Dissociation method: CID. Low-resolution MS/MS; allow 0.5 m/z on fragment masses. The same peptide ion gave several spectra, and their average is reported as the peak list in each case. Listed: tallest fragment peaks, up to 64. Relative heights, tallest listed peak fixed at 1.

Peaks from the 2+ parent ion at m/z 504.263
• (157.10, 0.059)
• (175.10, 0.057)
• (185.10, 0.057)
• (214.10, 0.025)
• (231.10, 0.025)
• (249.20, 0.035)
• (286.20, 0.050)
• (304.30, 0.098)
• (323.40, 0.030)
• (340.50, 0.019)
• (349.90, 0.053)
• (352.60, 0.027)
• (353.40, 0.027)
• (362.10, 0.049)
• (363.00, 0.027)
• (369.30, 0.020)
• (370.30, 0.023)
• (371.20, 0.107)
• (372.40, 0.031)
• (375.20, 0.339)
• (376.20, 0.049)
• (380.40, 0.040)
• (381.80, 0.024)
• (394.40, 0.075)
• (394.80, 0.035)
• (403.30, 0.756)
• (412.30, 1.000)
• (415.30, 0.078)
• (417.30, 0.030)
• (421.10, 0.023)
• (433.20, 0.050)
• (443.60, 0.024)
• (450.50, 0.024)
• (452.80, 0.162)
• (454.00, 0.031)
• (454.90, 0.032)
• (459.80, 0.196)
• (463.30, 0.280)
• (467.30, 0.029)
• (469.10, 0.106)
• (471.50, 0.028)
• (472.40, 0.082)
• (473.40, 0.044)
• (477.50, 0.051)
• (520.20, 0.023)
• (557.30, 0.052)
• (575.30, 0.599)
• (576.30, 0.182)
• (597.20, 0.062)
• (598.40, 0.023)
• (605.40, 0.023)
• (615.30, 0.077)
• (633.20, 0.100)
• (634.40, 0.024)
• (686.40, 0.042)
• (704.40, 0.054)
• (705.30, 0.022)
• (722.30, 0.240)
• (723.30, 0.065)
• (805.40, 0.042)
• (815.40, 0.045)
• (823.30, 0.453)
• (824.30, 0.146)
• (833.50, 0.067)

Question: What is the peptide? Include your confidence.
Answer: ALTM[+15.9949]SLAER (very high)

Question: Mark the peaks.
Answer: y1 175.10, b2 185.10, b3 286.20, y2 304.30, y3 375.20, y3 isotope 376.20, y7-H2O 2+ 403.30, y7 2+ 412.30, b4 433.20, y8-H2O 2+ 459.80, y8 2+ 469.10, b5 520.20, y5-H2O 557.30, y5 575.30, y5 isotope 576.30, b6-H2O 615.30, b6 633.20, b7-H2O 686.40, y6 722.30, y6 isotope 723.30, b8-H2O 815.40, y7 823.30, y7 isotope 824.30, b8 833.50

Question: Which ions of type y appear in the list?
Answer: y1, y2, y3, y5, y6, y7 and y8.

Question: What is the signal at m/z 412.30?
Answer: At m/z 412.30 the ion is y7 2+, which denotes the last 7 residues (TMSLAER), charge 2+.

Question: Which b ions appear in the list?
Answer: b2, b3, b4, b5, b6 and b8.